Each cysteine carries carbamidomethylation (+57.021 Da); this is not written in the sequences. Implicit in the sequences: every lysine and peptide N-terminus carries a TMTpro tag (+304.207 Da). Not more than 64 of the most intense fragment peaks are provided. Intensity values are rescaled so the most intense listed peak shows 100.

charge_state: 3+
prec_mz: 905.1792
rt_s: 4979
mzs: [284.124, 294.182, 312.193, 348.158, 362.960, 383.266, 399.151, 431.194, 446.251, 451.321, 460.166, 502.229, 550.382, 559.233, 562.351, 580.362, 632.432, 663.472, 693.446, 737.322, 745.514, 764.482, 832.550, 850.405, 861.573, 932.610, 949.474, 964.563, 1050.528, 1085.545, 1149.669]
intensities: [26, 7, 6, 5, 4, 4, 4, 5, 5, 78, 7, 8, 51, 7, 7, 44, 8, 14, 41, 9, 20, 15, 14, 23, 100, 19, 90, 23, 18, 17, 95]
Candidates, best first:
  TILLSTTDPADFAVAEALEK (0.90)
Modified residues: only the fixed ones
Formula: C110[13C]14H203N23[15N]4O39
Precursor error: +2.8 ppm
Organism: Homo sapiens
Residues whose order the peaks leave open: T1-L3, T6-D8, P9-V14, A15-E16
Fragment assignments: 1149.67: b8 | 451.32: y1 | 580.36: y2 | 693.45: y3 | 284.12: internal-DPA | 964.56: y6 | 745.51: b4 | 764.48: y4 | 832.55: b5 | 632.43: b3 | 502.23: internal-PADFA | 562.35: y2-H2O | 431.19: internal-PADF | 399.15: internal-DPAD

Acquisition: The sample was prepared from Homo sapiens. The study asks how cancer-associated fibroblasts make EML4-ALK-driven non-small cell lung cancer cells resistant to ALK kinase inhibitors. Cell-type-specific labelling with amino acid precursors (CTAP) was combined with TMTpro 16-plex expression proteomics to compare cancer cells in monoculture and in coculture with fibroblasts, treated with vehicle (DMSO) or an ALK inhibitor, with 4 replicates each. All runs here are high-pH fractions of one multiplexed pool. Sample details: run type: fraction series; extract: whole proteome (no phospho-enrichment); tmt channels: vehicle (DMSO) or ALK inhibitor (AL1), monoculture or coculture with fibroblasts, 4 replicates each; fraction: 15. The protein sample was treated with trypsin for digestion. Measured on Q Exactive.